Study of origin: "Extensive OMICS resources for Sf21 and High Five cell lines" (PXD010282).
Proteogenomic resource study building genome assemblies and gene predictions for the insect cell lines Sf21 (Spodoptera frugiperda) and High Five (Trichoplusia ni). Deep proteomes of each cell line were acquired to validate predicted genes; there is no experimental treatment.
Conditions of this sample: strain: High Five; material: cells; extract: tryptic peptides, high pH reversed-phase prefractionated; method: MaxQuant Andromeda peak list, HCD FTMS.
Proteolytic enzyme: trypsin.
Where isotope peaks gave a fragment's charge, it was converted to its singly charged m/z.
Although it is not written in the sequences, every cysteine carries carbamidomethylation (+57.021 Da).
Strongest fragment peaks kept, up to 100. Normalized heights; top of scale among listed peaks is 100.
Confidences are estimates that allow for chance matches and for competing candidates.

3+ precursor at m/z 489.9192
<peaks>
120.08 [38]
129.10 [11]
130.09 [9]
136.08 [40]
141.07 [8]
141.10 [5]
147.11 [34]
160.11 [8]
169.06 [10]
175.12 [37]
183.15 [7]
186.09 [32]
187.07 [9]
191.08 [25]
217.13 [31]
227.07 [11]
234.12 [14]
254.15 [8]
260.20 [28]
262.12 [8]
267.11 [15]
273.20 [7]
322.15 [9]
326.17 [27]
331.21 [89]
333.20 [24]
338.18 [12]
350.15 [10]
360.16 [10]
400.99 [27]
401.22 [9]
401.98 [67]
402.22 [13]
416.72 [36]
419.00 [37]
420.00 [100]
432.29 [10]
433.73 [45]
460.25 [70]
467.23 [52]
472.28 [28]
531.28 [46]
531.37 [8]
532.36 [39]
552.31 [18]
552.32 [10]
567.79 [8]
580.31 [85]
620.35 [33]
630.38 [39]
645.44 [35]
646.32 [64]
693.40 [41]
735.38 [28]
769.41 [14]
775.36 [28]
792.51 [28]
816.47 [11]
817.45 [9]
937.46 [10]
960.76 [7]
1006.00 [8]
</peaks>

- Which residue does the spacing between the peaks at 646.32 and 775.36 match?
  Observed difference: 129.04. Matching residue: glutamate (E). Residue mass: 129.04.

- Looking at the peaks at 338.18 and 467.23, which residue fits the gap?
  That is a gap of 129.05, so it matches glutamate (E) (residue mass 129.04).

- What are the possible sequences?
  SLHELLEDAEGVR, probability 99%

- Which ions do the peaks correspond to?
  175.12 -> y1 | 331.21 -> y3 | 338.18 -> b3 | 460.25 -> y4 | 467.23 -> b4 | 531.28 -> y5 | 552.32 -> a5 | 580.31 -> b5 | 646.32 -> y6 | 693.40 -> b6 | 775.36 -> y7 | 937.46 -> b8